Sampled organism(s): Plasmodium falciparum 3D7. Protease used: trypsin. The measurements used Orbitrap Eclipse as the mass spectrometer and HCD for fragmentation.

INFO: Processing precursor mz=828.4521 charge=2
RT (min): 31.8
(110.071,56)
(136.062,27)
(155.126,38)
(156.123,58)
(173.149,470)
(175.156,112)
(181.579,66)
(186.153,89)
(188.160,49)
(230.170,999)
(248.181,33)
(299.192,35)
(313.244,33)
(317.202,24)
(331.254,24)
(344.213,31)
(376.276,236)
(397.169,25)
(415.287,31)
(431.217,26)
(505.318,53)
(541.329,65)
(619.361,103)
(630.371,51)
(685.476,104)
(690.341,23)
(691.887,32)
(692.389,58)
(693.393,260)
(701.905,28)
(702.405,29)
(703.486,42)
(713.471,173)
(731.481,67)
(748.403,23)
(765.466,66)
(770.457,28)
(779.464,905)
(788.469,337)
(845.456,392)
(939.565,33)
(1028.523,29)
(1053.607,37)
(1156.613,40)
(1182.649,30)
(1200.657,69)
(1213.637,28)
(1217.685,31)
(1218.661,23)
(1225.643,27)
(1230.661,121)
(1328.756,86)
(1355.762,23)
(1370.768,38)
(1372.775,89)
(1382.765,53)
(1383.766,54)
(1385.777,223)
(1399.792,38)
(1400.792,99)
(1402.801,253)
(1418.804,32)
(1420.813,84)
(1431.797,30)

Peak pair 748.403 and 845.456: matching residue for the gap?
The two peaks differ by 97.053; this matches proline (P), residue mass 97.053.

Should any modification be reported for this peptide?
Yes. The peptide carries the following: a TMT 6/10/11-plex tag on the N-terminus, phosphorylation on S1, a TMT 6/10/11-plex tag on K3 and a TMT 6/10/11-plex tag on K8.

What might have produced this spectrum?
(+229.16)-S(+79.97)GK(+229.16)PENEK(+229.16) - high, 99%

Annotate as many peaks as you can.
230.17 (intact tag), 376.28 (y1), 397.17 (b1), 505.32 (y2), 619.36 (y3), 630.37 (y7²⁺), 713.47 (b3-H3PO4), 748.40 (y4), 779.46 (precursor-H3PO4²⁺), 845.46 (y5), 939.57 (b5-H3PO4), 1053.61 (b6-H3PO4), 1182.65 (b7-H3PO4)

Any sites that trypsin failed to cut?
No site was missed.

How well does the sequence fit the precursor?
Referenced to the computed m/z of 828.4523, the error is -0.2 ppm.

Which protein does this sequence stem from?
Eukaryotic translation initiation factor 3 subunit A (PF3D7_1212700, Q8I5S6), residues 1242 to 1249.

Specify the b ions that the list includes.
b1.